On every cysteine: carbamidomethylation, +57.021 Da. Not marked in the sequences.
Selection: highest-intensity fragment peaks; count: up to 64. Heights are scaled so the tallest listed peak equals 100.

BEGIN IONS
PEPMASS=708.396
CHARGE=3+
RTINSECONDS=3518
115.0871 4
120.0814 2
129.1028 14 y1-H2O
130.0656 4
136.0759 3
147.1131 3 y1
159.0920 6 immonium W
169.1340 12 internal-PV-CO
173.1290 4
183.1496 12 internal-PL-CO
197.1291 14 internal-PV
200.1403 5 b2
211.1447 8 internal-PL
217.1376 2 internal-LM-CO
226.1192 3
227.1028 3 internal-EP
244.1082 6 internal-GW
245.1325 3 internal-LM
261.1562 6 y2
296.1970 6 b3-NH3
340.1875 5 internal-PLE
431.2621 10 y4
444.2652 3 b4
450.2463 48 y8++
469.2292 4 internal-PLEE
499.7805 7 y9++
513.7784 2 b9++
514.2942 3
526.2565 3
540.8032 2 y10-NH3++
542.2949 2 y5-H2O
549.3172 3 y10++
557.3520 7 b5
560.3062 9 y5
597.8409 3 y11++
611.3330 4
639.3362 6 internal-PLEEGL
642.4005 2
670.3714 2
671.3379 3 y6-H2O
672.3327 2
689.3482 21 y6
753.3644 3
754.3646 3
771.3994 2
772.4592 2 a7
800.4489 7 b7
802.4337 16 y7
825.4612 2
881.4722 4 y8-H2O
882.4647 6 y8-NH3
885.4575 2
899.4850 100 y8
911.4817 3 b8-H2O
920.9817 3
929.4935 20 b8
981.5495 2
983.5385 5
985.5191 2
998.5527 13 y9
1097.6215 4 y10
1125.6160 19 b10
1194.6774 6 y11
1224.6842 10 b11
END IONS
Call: AKLMLGWEPVVPLEEGLNK - very strong
Intensity explained: 88%
Backbone bonds with an ion: 14 of 18
Observed mass: 2122.166 Da
Order taken from the database: A1-K2, L3-M4, G6-W7, G16-L17

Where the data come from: The origin of the sample is Homo sapiens. The protease used was trypsin. The peptide ions were fragmented by HCD.